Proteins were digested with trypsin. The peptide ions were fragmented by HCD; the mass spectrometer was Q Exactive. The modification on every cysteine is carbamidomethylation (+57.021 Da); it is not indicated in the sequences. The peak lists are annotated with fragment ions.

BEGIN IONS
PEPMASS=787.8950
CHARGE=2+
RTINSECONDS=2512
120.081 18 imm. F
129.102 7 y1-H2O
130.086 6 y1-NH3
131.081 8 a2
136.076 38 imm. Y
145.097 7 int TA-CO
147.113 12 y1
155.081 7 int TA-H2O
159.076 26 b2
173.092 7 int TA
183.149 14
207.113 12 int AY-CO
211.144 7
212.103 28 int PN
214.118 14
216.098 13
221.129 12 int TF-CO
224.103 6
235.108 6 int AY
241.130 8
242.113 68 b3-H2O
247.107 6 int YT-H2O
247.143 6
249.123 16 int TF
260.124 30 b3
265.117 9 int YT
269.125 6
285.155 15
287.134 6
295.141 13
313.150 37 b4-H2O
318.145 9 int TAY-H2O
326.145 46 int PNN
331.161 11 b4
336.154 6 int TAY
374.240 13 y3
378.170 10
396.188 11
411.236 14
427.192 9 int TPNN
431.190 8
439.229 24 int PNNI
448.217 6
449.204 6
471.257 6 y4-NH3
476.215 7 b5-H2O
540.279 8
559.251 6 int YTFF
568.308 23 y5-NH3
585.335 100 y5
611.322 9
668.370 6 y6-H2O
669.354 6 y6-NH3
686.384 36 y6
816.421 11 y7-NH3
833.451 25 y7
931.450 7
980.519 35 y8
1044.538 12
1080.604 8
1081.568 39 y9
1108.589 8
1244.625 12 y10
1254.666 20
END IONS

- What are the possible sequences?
    TGTAYTFFTPNNIK, secure

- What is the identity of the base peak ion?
  The ion observed at m/z 585.335 is y5. It represents the last 5 residues (PNNIK), charge 1+.

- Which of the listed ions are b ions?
  b2, b3 and b4.

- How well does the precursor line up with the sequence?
  That is an error of -1.4 ppm, since the calculated m/z is 787.8961.